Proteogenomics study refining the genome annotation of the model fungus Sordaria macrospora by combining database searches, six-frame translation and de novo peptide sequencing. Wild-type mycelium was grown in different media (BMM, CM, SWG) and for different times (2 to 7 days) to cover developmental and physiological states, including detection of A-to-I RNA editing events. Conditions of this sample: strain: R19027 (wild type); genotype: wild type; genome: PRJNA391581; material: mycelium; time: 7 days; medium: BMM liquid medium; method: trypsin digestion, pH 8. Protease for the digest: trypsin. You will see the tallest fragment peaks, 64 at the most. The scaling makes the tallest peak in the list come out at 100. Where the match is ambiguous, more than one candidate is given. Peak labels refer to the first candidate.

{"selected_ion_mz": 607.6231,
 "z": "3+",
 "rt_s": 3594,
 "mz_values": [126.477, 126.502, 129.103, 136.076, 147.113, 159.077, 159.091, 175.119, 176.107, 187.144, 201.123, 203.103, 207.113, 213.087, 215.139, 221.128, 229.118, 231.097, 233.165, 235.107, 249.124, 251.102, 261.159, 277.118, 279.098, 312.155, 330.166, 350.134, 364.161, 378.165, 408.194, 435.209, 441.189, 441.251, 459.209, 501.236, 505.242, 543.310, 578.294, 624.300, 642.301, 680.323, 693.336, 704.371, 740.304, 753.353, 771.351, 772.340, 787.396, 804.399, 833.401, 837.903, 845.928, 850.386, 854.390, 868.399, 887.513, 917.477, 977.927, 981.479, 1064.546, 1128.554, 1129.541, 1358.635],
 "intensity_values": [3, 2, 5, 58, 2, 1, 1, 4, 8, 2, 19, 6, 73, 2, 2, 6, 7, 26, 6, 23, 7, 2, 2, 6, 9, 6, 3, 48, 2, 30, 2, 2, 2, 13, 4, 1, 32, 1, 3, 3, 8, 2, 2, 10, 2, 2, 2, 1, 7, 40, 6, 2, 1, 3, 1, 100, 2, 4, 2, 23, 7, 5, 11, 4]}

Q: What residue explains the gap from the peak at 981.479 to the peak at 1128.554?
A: Subtraction gives 147.075, which matches the residue mass of phenylalanine (F) (147.068).

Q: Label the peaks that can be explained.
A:
ion	m/z
y1 +K	147.113
y4 +GGM(+15.99)	408.194
y5 +P	505.242
y6 +H	642.301
y7 +E	771.351
y8 +P	868.399
y9 +L	981.479
y10 +F	1128.554
y12 +TE	1358.635
b2 +AY	235.107
b3 +D	350.134
y1-H2O	129.103
y2-NH3	277.118
y8-CH4SO	804.399
y8-H2O	850.386
y9-CH4SO	917.477
y10-CH4SO	1064.546
a2	207.113
int. IT-CO	187.144
int. DI-CO	201.123
int. TE-CO	203.103
int. TE-H2O	213.087
int. IT	215.139
int. DI	229.118
int. TE	231.097
int. FL-CO	233.165
int. YD-CO	251.102
int. FL	261.159
int. YD	279.098
int. DIT-H2O	312.155
int. DIT	330.166
int. PEH	364.161
int. TEF	378.165
int. DITE	459.209
immonium Y	136.076

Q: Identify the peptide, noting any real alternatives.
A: AYDITEFLPEHPGGM(+15.99)K, probability 0.99

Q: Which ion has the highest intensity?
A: Assignment for m/z 868.399: y8, i.e. the last 8 residues (PEHPGGMK), charge 1+.

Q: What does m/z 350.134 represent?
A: m/z: 350.134 | Ion: b3 | Description: the first 3 residues (AYD), charge 1+